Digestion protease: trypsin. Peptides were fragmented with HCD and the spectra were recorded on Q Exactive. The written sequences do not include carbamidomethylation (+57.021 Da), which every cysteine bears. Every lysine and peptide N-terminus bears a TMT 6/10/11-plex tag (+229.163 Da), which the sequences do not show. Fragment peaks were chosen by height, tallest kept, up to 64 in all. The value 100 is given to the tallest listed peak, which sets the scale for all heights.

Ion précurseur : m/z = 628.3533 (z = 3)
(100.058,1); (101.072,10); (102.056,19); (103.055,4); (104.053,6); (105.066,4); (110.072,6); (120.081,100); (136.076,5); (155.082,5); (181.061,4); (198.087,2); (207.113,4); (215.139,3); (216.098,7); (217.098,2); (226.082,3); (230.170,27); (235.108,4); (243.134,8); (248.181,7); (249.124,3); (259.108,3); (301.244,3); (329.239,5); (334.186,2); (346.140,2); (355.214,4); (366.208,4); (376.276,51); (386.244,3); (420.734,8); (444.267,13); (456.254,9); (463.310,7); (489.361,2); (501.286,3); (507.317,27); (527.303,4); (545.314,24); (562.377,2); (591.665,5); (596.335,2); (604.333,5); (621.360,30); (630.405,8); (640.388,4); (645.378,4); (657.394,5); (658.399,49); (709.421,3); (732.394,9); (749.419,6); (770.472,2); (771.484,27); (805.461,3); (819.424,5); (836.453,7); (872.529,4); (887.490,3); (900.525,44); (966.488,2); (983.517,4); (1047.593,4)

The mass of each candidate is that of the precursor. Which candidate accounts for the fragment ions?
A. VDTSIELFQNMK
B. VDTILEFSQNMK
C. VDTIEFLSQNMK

B, VDTILEFSQNMK. Match counts for b and y ions: 7 for A, 13 for B and 10 for C.

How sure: 0.99
Matched peaks:
mz,ion
376.276,y1
507.317,y2
621.360,y3
749.419,y4
836.453,y5
983.517,y6
329.239,b1
444.267,b2
545.314,b3
658.399,b4
771.484,b5
900.525,b6
1047.593,b7
604.333,y3-NH3
732.394,y4-NH3
819.424,y5-NH3
966.488,y6-NH3
527.303,b3-H2O
640.388,b4-H2O
301.244,a1
630.405,a4
872.529,a6
198.087,internal-SQ-H2O
207.113,internal-FS-CO
215.139,internal-TI
216.098,internal-SQ
217.098,internal-FS-H2O
235.108,internal-FS
243.134,internal-LE
101.072,imm Q
102.056,imm E
104.053,imm M
120.081,imm F
230.170,cleaved tag